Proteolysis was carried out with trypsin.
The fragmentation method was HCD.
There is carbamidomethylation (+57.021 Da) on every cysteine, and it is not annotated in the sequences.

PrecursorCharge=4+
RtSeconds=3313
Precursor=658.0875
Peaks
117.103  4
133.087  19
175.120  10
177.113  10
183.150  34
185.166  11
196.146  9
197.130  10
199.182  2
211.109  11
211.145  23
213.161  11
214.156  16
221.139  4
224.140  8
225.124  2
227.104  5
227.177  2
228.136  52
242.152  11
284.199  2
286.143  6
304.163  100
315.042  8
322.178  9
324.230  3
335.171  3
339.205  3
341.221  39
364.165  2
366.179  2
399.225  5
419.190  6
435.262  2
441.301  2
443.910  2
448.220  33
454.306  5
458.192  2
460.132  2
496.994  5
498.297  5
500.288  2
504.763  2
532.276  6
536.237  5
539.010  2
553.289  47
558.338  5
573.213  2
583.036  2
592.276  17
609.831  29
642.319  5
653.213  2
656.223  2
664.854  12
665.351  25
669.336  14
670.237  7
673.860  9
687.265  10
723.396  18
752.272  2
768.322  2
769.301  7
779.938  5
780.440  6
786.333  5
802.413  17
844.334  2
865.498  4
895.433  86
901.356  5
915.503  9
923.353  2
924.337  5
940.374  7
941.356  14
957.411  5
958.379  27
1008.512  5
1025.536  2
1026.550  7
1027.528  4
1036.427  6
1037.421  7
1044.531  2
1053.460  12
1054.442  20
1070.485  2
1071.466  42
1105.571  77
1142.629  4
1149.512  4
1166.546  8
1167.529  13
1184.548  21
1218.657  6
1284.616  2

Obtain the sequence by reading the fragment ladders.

The precursor's neutral mass is 2628.321 Da, given m/z 658.0875 and charge 4+.

y series, reading in from the C-terminus, initial value water plus a proton (19.018):
y1 175.120: +156.102 = R
y2 304.163: +129.043 = E
y3 419.190: +115.027 = D
y4 532.276: +113.086 = L/I
y5 669.336: +137.060 = H
y7 895.433: +226.097 = tentatively E + P, order unknown
y8 1008.512: +113.079 = L/I
y9 1105.571: +97.059 = P
y10 1218.657: +113.086 = L/I
Subtract the last y ion from the whole peptide (MH+): 1410.67 = residues left unassigned

b ladder from the N-terminus, baseline proton = 1.007:
b2 228.136: +227.129 = tentatively A + R, or L/I + N, or Q + V, order unknown
b4 458.192: +230.056 = tentatively D + D
b5 573.213: +115.021 = D
b6 687.265: +114.052 = N
b7 786.333: +99.068 = V
b8 901.356: +115.023 = D
b9 958.379: +57.023 = G
b10 1071.466: +113.087 = L/I
b11 1184.548: +113.082 = L/I

Between the cleavages of b 1184.548 and y 1218.657, by the precursor mass: 227.13 = tentatively A + R, or L/I + N, or Q + V, order unknown

The steps fix (227.129 Da)(230.056 Da)DNVDGLL(227.13 Da)LPL(226.097 Da)HLDER, where a mass stands for residues that they leave open. L = Leu or Ile.

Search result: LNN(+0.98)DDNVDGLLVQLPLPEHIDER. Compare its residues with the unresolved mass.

227.129 Da is LN, whose residues add up to 227.127.
230.056 Da is N(+0.98)D, whose residues add up to 230.054.
227.13 Da is VQ, whose residues add up to 227.127.
226.097 Da is PE, whose residues add up to 226.095.
The whole peptide comes to 2628.303 Da, against 2628.321 measured.

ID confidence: probable, 95%
Identified fragments:
175.120,y1 +R
304.163,y2 +E
419.190,y3 +D
532.276,y4 +I
669.336,y5 +H
335.171,y5^2+
895.433,y7 +PE
448.220,y7^2+
1008.512,y8 +L
504.763,y8^2+
1105.571,y9 +P
553.289,y9^2+
1218.657,y10 +L
609.831,y10^2+
673.860,y11^2+ +Q
723.396,y12^2+ +V
779.938,y13^2+ +L
228.136,b2 +LN
458.192,b4 +N(+0.98)D
573.213,b5 +D
687.265,b6 +N
786.333,b7 +V
901.356,b8 +D
958.379,b9 +G
1071.466,b10 +L
1184.548,b11 +L
664.854,y11-H2O^2+
665.351,y11-NH3^2+
211.109,b2-NH3
670.237,b6-NH3
768.322,b7-H2O
769.301,b7-NH3
940.374,b9-H2O
941.356,b9-NH3
1053.460,b10-H2O
1054.442,b10-NH3
1166.546,b11-H2O
1167.529,b11-NH3
183.150,internal LP-CO
185.166,internal LV-CO
199.182,internal LL-CO
211.145,internal LP
213.161,internal LV
214.156,internal QL-CO
227.104,internal PE
227.177,internal LL
242.152,internal QL
284.199,internal GLL
286.143,internal DGL
324.230,internal LPL
339.205,internal QLP
341.221,internal LVQ
364.165,internal PEH
366.179,internal HID
399.225,internal DGLL
454.306,internal LLVQ
460.132,internal NN(+0.98)DD
592.276,internal PEHID
780.440,y13^2+ isotope